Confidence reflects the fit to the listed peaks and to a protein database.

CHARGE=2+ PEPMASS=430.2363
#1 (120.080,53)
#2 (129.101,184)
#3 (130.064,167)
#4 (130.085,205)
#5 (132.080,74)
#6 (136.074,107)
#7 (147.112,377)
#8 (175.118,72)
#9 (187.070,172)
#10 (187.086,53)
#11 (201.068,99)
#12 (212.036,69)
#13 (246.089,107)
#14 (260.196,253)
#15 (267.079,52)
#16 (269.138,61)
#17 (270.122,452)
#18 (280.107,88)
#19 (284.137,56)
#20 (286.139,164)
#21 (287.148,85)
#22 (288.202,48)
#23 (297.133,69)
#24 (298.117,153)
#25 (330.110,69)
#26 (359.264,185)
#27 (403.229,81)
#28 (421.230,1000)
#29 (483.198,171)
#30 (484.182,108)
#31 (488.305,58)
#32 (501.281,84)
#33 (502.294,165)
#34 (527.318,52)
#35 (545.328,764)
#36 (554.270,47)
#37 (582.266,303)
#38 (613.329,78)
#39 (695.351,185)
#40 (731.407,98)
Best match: QWGEVLK - 0.99
Modifications: none
Elemental formula: C40H62N10O11
Calculated monoisotopic mass: 858.4600 Da
Precursor mass error: -2.2 ppm
Cleavages seen: 6 of 6
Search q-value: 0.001
Ions assigned: 147.112 is y_1 | 260.196 is y_2 | 359.264 is y_3 | 488.305 is y_4 | 545.328 is y_5 | 731.407 is y_6 | 129.101 is y_1-H2O | 130.085 is y_1-NH3 | 527.318 is y_5-H2O | 297.133 is b_2-H2O | 298.117 is b_2-NH3 | 483.198 is b_4-H2O | 484.182 is b_4-NH3 | 582.266 is b_5-H2O | 695.351 is b_6-H2O | 287.148 is a_2 | 421.230 is precursor-H2O^2 | 187.070 is internal GE | 286.139 is internal GEV

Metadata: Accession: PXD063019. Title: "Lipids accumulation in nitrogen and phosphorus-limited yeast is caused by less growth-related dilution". The study's record names Yarrowia lipolytica and Rhodotorula toruloides. The sample: strain: IFO0880; material: cells; method: label-free data-dependent acquisition, Orbitrap Fusion Lumos. The sample was digested using trypsin. Peptides were fragmented with HCD.